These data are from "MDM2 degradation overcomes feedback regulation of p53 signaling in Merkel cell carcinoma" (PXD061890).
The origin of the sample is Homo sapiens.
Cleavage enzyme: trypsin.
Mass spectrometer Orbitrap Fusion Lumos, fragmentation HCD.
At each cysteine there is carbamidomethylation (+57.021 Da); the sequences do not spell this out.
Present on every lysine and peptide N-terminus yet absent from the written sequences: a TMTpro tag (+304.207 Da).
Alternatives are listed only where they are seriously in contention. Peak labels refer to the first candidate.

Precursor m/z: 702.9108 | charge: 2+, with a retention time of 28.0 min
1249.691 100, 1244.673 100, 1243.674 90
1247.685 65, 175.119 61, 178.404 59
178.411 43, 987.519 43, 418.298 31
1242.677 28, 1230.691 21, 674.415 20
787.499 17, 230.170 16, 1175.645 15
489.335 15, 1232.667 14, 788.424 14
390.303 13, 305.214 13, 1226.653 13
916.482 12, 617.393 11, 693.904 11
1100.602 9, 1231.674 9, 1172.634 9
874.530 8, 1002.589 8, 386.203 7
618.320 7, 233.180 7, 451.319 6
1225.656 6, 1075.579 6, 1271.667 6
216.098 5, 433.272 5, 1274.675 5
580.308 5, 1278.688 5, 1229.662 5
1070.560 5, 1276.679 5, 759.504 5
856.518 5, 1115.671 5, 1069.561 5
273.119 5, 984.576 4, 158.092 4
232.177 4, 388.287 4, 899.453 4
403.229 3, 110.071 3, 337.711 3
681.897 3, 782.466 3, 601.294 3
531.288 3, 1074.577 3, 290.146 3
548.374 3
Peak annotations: y1-NH3 = 158.092, y1 = 175.119, y2-NH3 = 273.119, y2 = 290.146, tag ion = 305.214, y3-NH3 = 386.203, a1 = 390.303, y3 = 403.229, b1 = 418.298, b2 = 489.335, y4 = 531.288, y5-NH3 = 601.294, b3 = 617.393, y5 = 618.320, b4 = 674.415, precursor-H2O²⁺ = 693.904, a5 = 759.504, b5 = 787.499, y7 = 788.424, b6-H2O = 856.518, b6 = 874.530, y8-NH3 = 899.453, y8 = 916.482, b7-H2O = 984.576, y9 = 987.519, b7 = 1002.589, b8 = 1115.671, b9 = 1230.691
Top hit: LAQGISQLDR
Probability correct: 0.99
Other contenders: none close
Chemical formula: C54[13C]7H106N16[15N]2O19
Monoisotopic mass: 1403.8057 Da
Precursor error: +0.9 ppm
Matched intensity: 35%
Cleavages seen: 9 of 9
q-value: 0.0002
Protein: Conserved oligomeric Golgi complex subunit 5 (COG5, Q9UP83)
Position in protein: 95-104
Protein's organism: Homo sapiens
Observed mass: 1403.807 Da
Order taken from the database: none